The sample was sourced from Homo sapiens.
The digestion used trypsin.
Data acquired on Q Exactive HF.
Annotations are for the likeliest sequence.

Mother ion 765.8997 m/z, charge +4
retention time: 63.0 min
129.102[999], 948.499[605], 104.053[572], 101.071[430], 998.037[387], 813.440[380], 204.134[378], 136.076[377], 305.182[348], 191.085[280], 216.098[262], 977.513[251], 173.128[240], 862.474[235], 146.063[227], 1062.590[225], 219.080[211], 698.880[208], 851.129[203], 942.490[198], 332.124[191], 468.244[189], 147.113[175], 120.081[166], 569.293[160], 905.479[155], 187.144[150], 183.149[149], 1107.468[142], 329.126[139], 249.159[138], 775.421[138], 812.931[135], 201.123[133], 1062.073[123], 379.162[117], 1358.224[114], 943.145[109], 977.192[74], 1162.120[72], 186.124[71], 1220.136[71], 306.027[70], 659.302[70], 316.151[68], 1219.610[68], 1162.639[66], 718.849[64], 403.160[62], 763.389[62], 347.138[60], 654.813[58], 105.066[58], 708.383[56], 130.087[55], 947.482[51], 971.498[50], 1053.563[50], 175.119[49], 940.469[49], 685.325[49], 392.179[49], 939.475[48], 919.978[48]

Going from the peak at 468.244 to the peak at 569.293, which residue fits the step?
The separation is 101.049, consistent with threonine (T) at residue mass 101.048.

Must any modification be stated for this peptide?
No, none.

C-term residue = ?
Lysine, K.

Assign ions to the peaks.
y1 +K (147.113) | y2 +G (204.134) | y3 +T (305.182) | y4 +Y (468.244) | y5 +T (569.293) | y13^2 (698.880) | y15^2 +VE (812.931) | y16^2 +V (862.474) | y17^2 +D (919.978) | y18^2 +G (948.499) | y19^2 +V (998.037) | y20^2 +K (1062.073) | y20^3 (708.383) | y22^2 +SL (1162.120) | y23^3 +D (813.440) | y24^3 +L (851.129) | y25^3 +Y (905.479) | y27^3 +SQ (977.192) | b2 +MS (219.080) | b3 +Q (347.138) | b13^2 (718.849) | y1-18 (129.102) | y1-17 (130.087) | y2-18 (186.124) | y18-18^2 (939.475) | y20-17^2 (1053.563) | b3-18 (329.126) | a2 (191.085) | internal SL-28 (173.128) | internal SL (201.123) | internal SQ (216.098) | internal LDS (316.151) | internal SQY (379.162) | internal YLD (392.179) | Imm-Q (101.071) | Imm-M (104.053) | Imm-F (120.081) | Imm-Y (136.076)

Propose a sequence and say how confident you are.
MSQYLDSLKVGDVVEFRGPSGLLTYTGK
Match confidence: very high
Alternative assignments: none

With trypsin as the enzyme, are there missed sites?
2; cleavage was missed after K9 and R17.